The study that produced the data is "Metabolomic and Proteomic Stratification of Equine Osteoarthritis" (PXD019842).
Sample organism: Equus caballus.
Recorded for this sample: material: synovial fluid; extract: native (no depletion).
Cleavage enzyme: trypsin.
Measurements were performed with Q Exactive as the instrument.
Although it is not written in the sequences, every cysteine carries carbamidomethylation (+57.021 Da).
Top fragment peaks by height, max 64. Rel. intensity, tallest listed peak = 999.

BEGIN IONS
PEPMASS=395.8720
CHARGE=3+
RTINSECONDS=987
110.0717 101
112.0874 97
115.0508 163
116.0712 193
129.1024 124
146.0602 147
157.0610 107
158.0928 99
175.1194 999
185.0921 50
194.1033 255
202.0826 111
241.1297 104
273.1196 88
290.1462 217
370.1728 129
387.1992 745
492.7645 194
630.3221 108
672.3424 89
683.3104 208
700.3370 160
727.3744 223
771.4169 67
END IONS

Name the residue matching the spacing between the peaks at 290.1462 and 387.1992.
A difference of 97.0530 is observed; it matches proline (P), residue mass 97.0528.

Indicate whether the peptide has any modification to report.
Modifications to report: none.

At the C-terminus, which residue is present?
Arginine, i.e. R.

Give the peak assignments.
175.1194 y1 +R, 290.1462 y2 +D, 387.1992 y3 +P, 194.1033 y3^2, 630.3221 y6 +SGV, 700.3370 b7, 158.0928 y1-NH3, 273.1196 y2-NH3, 370.1728 y3-NH3, 241.1297 b4-H2O^2, 683.3104 b7-NH3, 672.3424 a7, 202.0826 int. GSG, 112.0874 R-NH3 immonium

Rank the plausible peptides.
VNERGSGVPDR
Assignment confidence: 99%